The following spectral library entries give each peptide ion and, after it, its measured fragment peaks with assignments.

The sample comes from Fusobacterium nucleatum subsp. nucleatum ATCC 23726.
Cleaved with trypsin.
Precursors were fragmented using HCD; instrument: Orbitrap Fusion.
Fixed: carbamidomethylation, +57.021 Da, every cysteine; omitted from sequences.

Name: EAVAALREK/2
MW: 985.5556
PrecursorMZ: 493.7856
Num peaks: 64
102.055 6 a1
115.087 3
127.087 4
129.102 20 y1-H2O
130.086 6 y1-NH3
136.076 10
143.118 12 internal-AV-CO
147.113 9 y1
155.082 15
171.113 8 internal-AV
173.092 31 a2
173.455 7
175.119 3
183.077 18 b2-H2O
185.165 3
197.129 6
201.087 45 b2
201.124 3
213.087 7
215.139 7
242.151 4 internal-AVA
253.166 3
254.150 12
258.145 4 y2-H2O
276.156 3 y2
282.145 16 b3-H2O
284.125 3
300.156 6 b3
308.693 5 y5²⁺
325.155 2
325.188 3
341.231 3 internal-ALR
344.212 9 y6²⁺
353.183 6 b4-H2O
393.746 4 y7²⁺
403.206 3
412.268 5 internal-AALR
415.230 3 y3-NH3
417.247 4
422.713 11
432.257 8 y3
484.781 4 precursor-H2O²⁺
488.284 9
528.316 4 y4-NH3
541.310 3
545.342 22 y4
559.321 19
561.300 17
598.368 2 y5-H2O
599.353 6 y5-NH3
616.379 49 y5
627.395 3
632.337 23
658.390 6
669.406 4 y6-H2O
670.391 9 y6-NH3
687.416 100 y6
729.359 2
745.360 4
747.366 31
769.459 3 y7-NH3
786.484 28 y7
857.521 3 y8
860.472 3
Posterior probability: 99%

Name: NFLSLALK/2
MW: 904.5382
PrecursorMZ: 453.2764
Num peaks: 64
110.071 3
120.081 90 imm. F
129.102 31 y1-H2O
130.065 24
130.086 25 y1-NH3
136.076 4
147.113 45 y1
157.134 8 internal-LA-CO
158.060 3
172.076 8
173.128 11 internal-LS-CO
173.451 11
175.087 30
175.119 4
185.129 10 internal-LA
189.102 5
200.071 9
201.124 34 internal-LS
216.113 4
217.097 37
233.165 10
234.110 3
234.124 100 a2
242.187 7 y2-H2O
243.150 3
245.092 11 b2-NH3
254.150 5 internal-SLA-H2O
260.197 39 y2
262.119 9 b2
269.186 2
271.144 23
272.161 62 internal-SLA
296.197 28
298.213 3 internal-LAL
313.155 16
314.208 16 y3-NH3
316.166 8
330.182 6 internal-FLS-H2O
331.234 34 y3
340.223 4
341.150 19
348.193 3 internal-FLS
357.194 3 b3-H2O
357.250 13
358.177 8 b3-NH3
367.235 8
368.162 3
375.204 3 b3
385.245 27 internal-LSLA
410.172 2
428.182 6
436.250 4
443.266 4
444.319 15 y4
470.335 3
471.261 4
523.255 4
531.351 67 y5
541.267 5
542.298 4
612.305 6
644.435 33 y6
791.499 3 y7
801.486 6
Posterior probability: 99%

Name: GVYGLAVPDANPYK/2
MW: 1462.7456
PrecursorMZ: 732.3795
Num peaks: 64
129.102 46 a2
130.086 7 y1-NH3
136.076 91 imm. Y
143.118 9 internal-GL-CO
147.113 17 y1
157.097 10 b2
169.134 10 internal-VP-CO
171.113 12 internal-GL
175.119 11
193.098 15 internal-YG-CO
197.129 9 internal-VP
197.165 8
201.124 15
213.087 7 internal-PD
215.139 7
221.092 22 internal-YG
225.160 9
228.135 11
229.119 16
233.129 14 internal-PY-CO
238.119 8
242.150 13 internal-GLA
261.124 13 internal-PY
275.140 12
284.125 10 internal-PDA
296.198 7
298.177 8
299.208 7
310.177 13 y2
320.161 9 b3
334.177 16 internal-YGL
346.177 7
377.183 13 b4
388.224 16
389.221 7 y3-H2O
391.199 8
398.168 34 internal-PDAN
403.199 7
405.214 10 internal-YGLA
407.230 69 y3
420.227 7
445.245 7
459.262 13
462.272 13
495.221 8 internal-PDANP
497.237 7
504.247 8 y4-NH3
521.273 13 y4
533.309 11
592.310 33 y5
598.394 11
641.260 6
648.297 10
761.381 10
787.366 11 y7-NH3
804.391 100 y7
874.464 7
878.449 11
879.449 12
903.459 24 y8
974.496 26 y9
1066.641 11
1094.575 10
1144.601 8 y11
Posterior probability: 99%